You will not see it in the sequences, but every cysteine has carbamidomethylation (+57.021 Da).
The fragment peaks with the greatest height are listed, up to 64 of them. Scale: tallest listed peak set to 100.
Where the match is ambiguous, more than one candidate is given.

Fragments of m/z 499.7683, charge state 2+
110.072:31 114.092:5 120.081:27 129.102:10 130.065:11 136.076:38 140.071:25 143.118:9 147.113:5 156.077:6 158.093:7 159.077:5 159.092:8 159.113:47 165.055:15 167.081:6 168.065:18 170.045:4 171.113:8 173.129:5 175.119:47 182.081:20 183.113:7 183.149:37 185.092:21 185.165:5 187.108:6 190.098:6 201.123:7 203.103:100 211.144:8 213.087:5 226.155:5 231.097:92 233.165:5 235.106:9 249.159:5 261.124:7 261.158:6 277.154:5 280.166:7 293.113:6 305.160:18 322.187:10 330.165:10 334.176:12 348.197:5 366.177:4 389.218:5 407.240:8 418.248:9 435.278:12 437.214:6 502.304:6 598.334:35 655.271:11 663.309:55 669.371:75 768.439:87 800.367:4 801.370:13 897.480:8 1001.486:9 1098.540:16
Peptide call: TEVAYFLR, probability 98%
Modifications: none; Formula: C47H71N11O13; Monoisotopic mass: 997.5233 Da; Precursor mass error: -1.2 ppm; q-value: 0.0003; Protein match: Exopolyphosphatase PRUNE1 (LOC113491632, A0A7E5V895); Position in protein: 87-94; Taxon: Trichoplusia ni; Measured neutral mass: 997.522 Da; Order not shown by the fragments: Y5-L7
Assigned peaks:
110.072 31 ?
114.092 5 ?
120.081 27 imm F
129.102 10 ?
130.065 11 ?
136.076 38 imm Y
140.071 25 ?
143.118 9 internal-VA-CO
147.113 5 ?
156.077 6 ?
158.093 7 y(1)-NH3
159.077 5 ?
159.092 8 ?
159.113 47 ?
165.055 15 ?
167.081 6 ?
168.065 18 ?
170.045 4 ?
171.113 8 internal-VA
173.129 5 ?
175.119 47 y(1)
182.081 20 ?
183.113 7 ?
183.149 37 ?
185.092 21 ?
185.165 5 ?
187.108 6 ?
190.098 6 ?
201.123 7 ?
203.103 100 a(2)
211.144 8 ?
213.087 5 b(2)-H2O
226.155 5 ?
231.097 92 b(2)
233.165 5 internal-FL-CO
235.106 9 internal-AY
249.159 5 ?
261.124 7 ?
261.158 6 internal-FL
277.154 5 ?
280.166 7 ?
293.113 6 ?
305.160 18 ?
322.187 10 ?
330.165 10 b(3)
334.176 12 internal-VAY
348.197 5 ?
366.177 4 ?
389.218 5 ?
407.240 8 ?
418.248 9 y(3)-NH3
435.278 12 ?
437.214 6 ?
502.304 6 ?
598.334 35 y(4)
655.271 11 ?
663.309 55 ?
669.371 75 y(5)
768.439 87 y(6)
800.367 4 ?
801.370 13 ?
897.480 8 y(7)
1001.486 9 ?
1098.540 16 ?

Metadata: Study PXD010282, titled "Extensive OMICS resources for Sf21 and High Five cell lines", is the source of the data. Species listed for the study: Spodoptera frugiperda and Trichoplusia ni. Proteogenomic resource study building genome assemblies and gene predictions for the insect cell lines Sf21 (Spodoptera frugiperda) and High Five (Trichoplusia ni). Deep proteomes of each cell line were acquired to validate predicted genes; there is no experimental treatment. The sample: strain: Sf21; material: cells; extract: tryptic peptides, high pH reversed-phase prefractionated; method: MaxQuant Andromeda peak list, HCD FTMS. Cleavage enzyme: trypsin. Note that fragments of known charge are reported as if singly charged.